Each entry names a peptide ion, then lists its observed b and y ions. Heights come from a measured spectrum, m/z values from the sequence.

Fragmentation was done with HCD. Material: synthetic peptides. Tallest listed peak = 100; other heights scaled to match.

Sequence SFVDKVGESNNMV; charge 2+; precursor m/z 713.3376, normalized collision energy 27
118.086 / 5 y1
235.108 / 100 b2
249.127 / 30 y2
334.176 / 27 b3
363.170 / 7 y3
449.203 / 15 b4
477.213 / 1 y4
532.256 / 10 b10 2+
564.245 / 9 y5
577.298 / 14 b5
589.278 / 95 b11 2+
596.287 / 8 y11 2+
654.798 / 44 b12 2+
676.366 / 47 b6
693.287 / 2 y6
750.309 / 12 y7
849.377 / 11 y8
862.430 / 30 b8
949.463 / 13 b9
977.472 / 11 y9
1063.505 / 27 b10
1092.499 / 47 y10
1177.548 / 68 b11
1191.567 / 39 y11
1308.589 / 4 b12

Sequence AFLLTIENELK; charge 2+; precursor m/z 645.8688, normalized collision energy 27
147.113 / 4 y1
219.113 / 72 b2
260.197 / 5 y2
332.197 / 71 b3
373.208 / 1 y6 2+
389.239 / 2 y3
423.732 / 2 y7 2+
445.281 / 9 b4
480.274 / 2 y8 2+
503.282 / 9 y4
536.816 / 5 y9 2+
546.329 / 5 b5
610.350 / 1 y10 2+
632.325 / 22 y5
659.413 / 1 b6
745.409 / 30 y6
788.455 / 1 b7
846.457 / 100 y7
959.541 / 65 y8
1031.541 / 1 b9
1072.625 / 32 y9
1144.625 / 1 b10
1219.693 / 1 y10

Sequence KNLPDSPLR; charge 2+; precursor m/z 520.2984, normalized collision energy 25
175.119 / 5 y1
243.145 / 10 b2
288.203 / 1 y2
342.687 / 5 y6 2+
356.229 / 31 b3
385.256 / 2 y3
399.229 / 2 y7 2+
453.282 / 1 b4
456.251 / 1 y8 2+
472.288 / 25 y4
568.309 / 10 b5
587.315 / 5 y5
655.341 / 1 b6
684.367 / 100 y6
752.394 / 1 b7
797.452 / 26 y7
865.478 / 3 b8
911.495 / 47 y8